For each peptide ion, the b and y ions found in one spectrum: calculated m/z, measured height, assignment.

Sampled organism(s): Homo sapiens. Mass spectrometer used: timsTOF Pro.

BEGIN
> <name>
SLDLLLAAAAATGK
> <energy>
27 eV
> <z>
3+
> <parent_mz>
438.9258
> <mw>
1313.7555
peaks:
204.134/507 y2
305.182/1000 y3
316.150/642 b3
518.293/522 y6
589.330/664 y7
660.367/604 y8
END

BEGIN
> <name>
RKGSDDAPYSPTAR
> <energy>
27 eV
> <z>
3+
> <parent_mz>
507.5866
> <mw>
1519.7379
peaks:
396.206/1000 y7 2+
444.257/343 y4
531.289/694 y5
544.284/806 b5
659.311/470 b6
694.352/224 y6
730.348/612 b7
791.405/664 y7
END

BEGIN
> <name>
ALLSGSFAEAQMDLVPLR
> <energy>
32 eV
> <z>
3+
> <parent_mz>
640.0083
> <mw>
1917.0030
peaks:
298.213/580 b3
385.245/949 b4
385.256/1000 y3
422.241/543 y7 2+
484.324/949 y4
529.298/101 b6
597.408/659 y5
712.435/942 y6
747.404/471 b8
843.476/623 y7
876.446/261 b9
947.483/254 b10
971.534/377 y8
1042.571/246 y9
1171.614/420 y10
1242.651/159 y11
1321.609/333 b13
END

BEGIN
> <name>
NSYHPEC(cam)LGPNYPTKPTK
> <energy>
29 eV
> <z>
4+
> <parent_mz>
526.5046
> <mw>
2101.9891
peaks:
345.213/391 y3
365.146/43 b3
417.740/376 y7 2+
444.669/452 b7 2+
473.308/229 y4
502.204/204 b4
523.287/344 y9 2+
529.722/262 b9 2+
551.798/380 y10 2+
574.356/276 y5
599.257/240 b5
608.340/301 y11 2+
671.409/1000 y6
688.356/151 y12 2+
728.300/194 b6
801.403/358 y14 2+
834.472/75 y7
869.933/298 y15 2+
888.331/79 b7
948.515/258 y8
1001.415/258 b8
END

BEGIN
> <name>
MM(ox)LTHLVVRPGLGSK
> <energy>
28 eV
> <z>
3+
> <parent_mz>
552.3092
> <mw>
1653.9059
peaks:
279.083/800 b2
291.166/859 y3
392.167/1000 b3
404.250/230 y4
407.251/933 y8 2+
456.785/933 y9 2+
461.272/578 y5
493.215/600 b4
513.327/918 y10 2+
558.325/459 y6
581.856/504 y11 2+
630.274/348 b5
632.380/785 y12 2+
688.922/563 y13 2+
714.426/355 y7
743.358/407 b6
813.494/474 y8
912.562/659 y9
1025.647/526 y10
END